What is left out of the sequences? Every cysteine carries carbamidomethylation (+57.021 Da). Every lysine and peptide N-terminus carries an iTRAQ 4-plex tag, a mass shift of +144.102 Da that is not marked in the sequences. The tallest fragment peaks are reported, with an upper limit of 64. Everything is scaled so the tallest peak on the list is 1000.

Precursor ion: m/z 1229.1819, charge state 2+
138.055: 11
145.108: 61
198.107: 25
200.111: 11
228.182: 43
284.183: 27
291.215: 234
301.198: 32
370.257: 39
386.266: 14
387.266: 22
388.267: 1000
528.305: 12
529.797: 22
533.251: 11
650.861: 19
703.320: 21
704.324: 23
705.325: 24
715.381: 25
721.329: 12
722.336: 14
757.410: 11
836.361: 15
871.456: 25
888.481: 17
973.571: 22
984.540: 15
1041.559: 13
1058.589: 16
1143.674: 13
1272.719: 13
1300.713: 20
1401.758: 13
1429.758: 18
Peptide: RPFTQNLGLEELGIELDPK [fairly high, 90%]
Modified residues: only the fixed ones | Monoisotopic mass: 2456.3519 Da | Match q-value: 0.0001 | From protein: Dihydrolipoyl dehydrogenase, mitochondrial (Dld, O08749) | Residues: 316-334
Peaks accounted for:
m/z 388.267: y(2)
m/z 291.215: y(1)
m/z 145.108: whole tag
m/z 370.257: y(2)-H2O
m/z 715.381: b(11)(2+)
m/z 871.456: b(6)-NH3
m/z 1300.713: b(10)
m/z 650.861: b(10)(2+)
m/z 1429.758: b(11)
m/z 888.481: b(6)
m/z 1058.589: b(8)
m/z 984.540: b(7)-NH3
m/z 1041.559: b(8)-NH3
m/z 1401.758: a(11)
m/z 1272.719: a(10)
m/z 528.305: b(3)-NH3
m/z 757.410: b(5)-NH3

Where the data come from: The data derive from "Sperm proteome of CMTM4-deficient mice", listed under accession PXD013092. The specimen is from Mus musculus. Sample details: material: sperm; itraq mix: Cmtm4 knockout and wild type. Digest: trypsin. Mass spectrometer: Q Exactive.